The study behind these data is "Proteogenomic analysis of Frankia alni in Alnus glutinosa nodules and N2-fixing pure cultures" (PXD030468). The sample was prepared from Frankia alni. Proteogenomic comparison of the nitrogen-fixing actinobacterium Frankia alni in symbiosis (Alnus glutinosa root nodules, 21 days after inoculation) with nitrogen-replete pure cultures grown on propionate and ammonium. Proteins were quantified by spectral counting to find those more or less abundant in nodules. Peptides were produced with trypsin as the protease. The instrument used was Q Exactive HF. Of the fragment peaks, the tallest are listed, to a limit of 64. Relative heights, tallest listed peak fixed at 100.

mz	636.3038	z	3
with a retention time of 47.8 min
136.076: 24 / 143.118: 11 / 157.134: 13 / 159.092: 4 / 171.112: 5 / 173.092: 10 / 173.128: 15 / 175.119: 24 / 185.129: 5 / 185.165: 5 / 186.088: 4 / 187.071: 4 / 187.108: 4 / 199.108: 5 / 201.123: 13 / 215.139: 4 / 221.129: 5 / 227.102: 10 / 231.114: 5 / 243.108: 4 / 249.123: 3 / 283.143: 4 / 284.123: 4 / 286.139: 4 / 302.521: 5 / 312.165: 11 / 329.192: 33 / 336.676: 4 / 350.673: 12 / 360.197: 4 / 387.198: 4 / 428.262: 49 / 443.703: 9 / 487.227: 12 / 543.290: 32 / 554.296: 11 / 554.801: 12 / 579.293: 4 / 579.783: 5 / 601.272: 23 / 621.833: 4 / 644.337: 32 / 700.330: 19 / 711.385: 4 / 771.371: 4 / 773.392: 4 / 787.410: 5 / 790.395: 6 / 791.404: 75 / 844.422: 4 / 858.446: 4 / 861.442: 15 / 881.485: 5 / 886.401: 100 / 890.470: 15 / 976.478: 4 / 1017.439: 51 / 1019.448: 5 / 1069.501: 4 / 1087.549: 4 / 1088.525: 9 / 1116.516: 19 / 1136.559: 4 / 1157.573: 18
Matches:
1. RTNDNVADMVFTDVPGR (90%)
Molecular formula: C79H127N25O28S; Calculated monoisotopic mass: 1905.9003 Da; Intensity explained: 68%; From protein: CRP-like cAMP-activated global transcriptional regulator (FRAAL6556, Q0RBK5); Protein's organism: Frankia alni; Measured neutral mass: 1905.890 Da; Stretches of unproven order: R1-D4, P15-G16
Explained peaks:
136.076: 24 (unknown) / 143.118: 11 (int VA-CO) / 157.134: 13 (unknown) / 159.092: 4 (unknown) / 171.112: 5 (int VA) / 173.092: 10 (unknown) / 173.128: 15 (unknown) / 175.119: 24 (y1) / 185.129: 5 (unknown) / 185.165: 5 (unknown) / 186.088: 4 (unknown) / 187.071: 4 (int AD) / 187.108: 4 (unknown) / 199.108: 5 (unknown) / 201.123: 13 (unknown) / 215.139: 4 (unknown) / 221.129: 5 (int FT-CO) / 227.102: 10 (unknown) / 231.114: 5 (int MV) / 243.108: 4 (unknown) / 249.123: 3 (int FT) / 283.143: 4 (unknown) / 284.123: 4 (unknown) / 286.139: 4 (int VAD) / 302.521: 5 (unknown) / 312.165: 11 (y3-NH3) / 329.192: 33 (y3) / 336.676: 4 (unknown) / 350.673: 12 (b6++) / 360.197: 4 (unknown) / 387.198: 4 (y7-H2O++) / 428.262: 49 (y4) / 443.703: 9 (b8++) / 487.227: 12 (b4) / 543.290: 32 (y5) / 554.296: 11 (unknown) / 554.801: 12 (unknown) / 579.293: 4 (unknown) / 579.783: 5 (unknown) / 601.272: 23 (b5) / 621.833: 4 (unknown) / 644.337: 32 (y6) / 700.330: 19 (b6) / 711.385: 4 (unknown) / 771.371: 4 (b7) / 773.392: 4 (y7-H2O) / 787.410: 5 (unknown) / 790.395: 6 (unknown) / 791.404: 75 (y7) / 844.422: 4 (unknown) / 858.446: 4 (unknown) / 861.442: 15 (unknown) / 881.485: 5 (unknown) / 886.401: 100 (b8) / 890.470: 15 (y8) / 976.478: 4 (unknown) / 1017.439: 51 (b9) / 1019.448: 5 (unknown) / 1069.501: 4 (unknown) / 1087.549: 4 (unknown) / 1088.525: 9 (unknown) / 1116.516: 19 (b10) / 1136.559: 4 (unknown) / 1157.573: 18 (unknown)